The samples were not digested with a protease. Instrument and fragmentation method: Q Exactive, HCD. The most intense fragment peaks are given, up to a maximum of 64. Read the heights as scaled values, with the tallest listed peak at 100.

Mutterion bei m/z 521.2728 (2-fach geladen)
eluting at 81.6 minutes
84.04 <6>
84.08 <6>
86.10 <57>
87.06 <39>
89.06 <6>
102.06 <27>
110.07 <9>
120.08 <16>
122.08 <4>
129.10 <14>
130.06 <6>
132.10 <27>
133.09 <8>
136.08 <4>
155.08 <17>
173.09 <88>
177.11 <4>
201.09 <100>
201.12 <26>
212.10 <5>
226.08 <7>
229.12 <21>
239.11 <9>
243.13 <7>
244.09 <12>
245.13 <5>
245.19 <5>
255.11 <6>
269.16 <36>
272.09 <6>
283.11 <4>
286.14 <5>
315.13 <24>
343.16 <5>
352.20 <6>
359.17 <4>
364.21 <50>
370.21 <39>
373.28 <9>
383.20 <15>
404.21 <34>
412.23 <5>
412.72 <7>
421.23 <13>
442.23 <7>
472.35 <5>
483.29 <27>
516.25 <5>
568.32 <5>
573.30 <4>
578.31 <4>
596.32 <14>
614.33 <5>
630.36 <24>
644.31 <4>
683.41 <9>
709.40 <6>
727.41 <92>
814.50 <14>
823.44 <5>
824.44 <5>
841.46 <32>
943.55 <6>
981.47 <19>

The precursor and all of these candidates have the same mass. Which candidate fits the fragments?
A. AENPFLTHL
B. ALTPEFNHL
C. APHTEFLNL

A
The matched b and y ions number 11 for A, 3 for B and 1 for C.

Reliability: 99%
Assigned peaks: E-H2O immonium 84.04 | L/I immonium 86.10 | N immonium 87.06 | E immonium 102.06 | H immonium 110.07 | F immonium 120.08 | y1 132.10 | a2 173.09 | b2 201.09 | int(NP) 212.10 | int(EN-H2O) 226.08 | int(TH) 239.11 | int(EN) 244.09 | int(PF) 245.13 | y2 269.16 | b3 315.13 | y3-H2O 352.20 | int(NPF) 359.17 | y6++ 364.21 | y3 370.21 | y7-H2O++ 412.23 | y7-NH3++ 412.72 | y7++ 421.23 | y4 483.29 | int(PFLTH) 596.32 | y5 630.36 | y6-H2O 709.40 | y6 727.41 | y7-H2O 823.44 | y7-NH3 824.44 | y7 841.46